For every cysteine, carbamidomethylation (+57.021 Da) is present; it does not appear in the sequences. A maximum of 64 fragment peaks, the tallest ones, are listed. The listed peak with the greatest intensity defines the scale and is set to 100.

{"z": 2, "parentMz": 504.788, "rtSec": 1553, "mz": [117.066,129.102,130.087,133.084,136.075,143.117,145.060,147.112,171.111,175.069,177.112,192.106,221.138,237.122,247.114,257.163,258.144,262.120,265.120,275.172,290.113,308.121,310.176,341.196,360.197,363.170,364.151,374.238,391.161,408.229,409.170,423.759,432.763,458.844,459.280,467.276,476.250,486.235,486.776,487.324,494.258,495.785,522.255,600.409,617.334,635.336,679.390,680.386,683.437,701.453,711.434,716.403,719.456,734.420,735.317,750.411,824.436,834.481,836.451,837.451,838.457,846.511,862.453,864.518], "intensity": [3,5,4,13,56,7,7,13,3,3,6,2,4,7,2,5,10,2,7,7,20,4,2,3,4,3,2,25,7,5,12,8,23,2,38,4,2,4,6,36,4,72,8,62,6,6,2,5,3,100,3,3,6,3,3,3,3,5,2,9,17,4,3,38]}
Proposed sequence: GSYTLIVQK [0.95]; alternatively GSYTIIVQK [0.05]
Elemental formula: C46H77N11O14
Matched intensity: 76%
Cleavages seen: 7 of 8
Measured neutral mass: 1007.561 Da
Order taken from the database: G1-S2
Explained peaks for the leading candidate:
701.453	y6
495.785	precursor-H2O(2+)
600.409	y5
136.075	imm. Y
864.518	y7
487.324	y4
374.238	y3
432.763	y7(2+)
290.113	b3-H2O
147.112	y1
409.170	b4
258.144	y2-NH3
423.759	y7-H2O(2+)
522.255	b5
145.060	b2
391.161	b4-H2O
265.120	internal YT
275.172	y2
237.122	internal YT-CO
635.336	b6
617.334	b6-H2O
129.102	y1-H2O
308.121	b3
846.511	y7-H2O
130.087	y1-NH3
467.276	y8-H2O(2+)
494.258	a5
683.437	y6-H2O
117.066	a2
734.420	b7
862.453	b8
716.403	b7-H2O

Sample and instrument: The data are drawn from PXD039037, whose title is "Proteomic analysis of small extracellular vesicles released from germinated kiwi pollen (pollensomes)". Sample species: Actinidia chinensis. Sample details: material: extracellular vesicles from pollen; treatment: germinated pollen; medium: germination medium (10% sucrose, boric acid, calcium nitrate). The protein sample was treated with trypsin for digestion. The instrument in this experiment was TripleTOF 6600.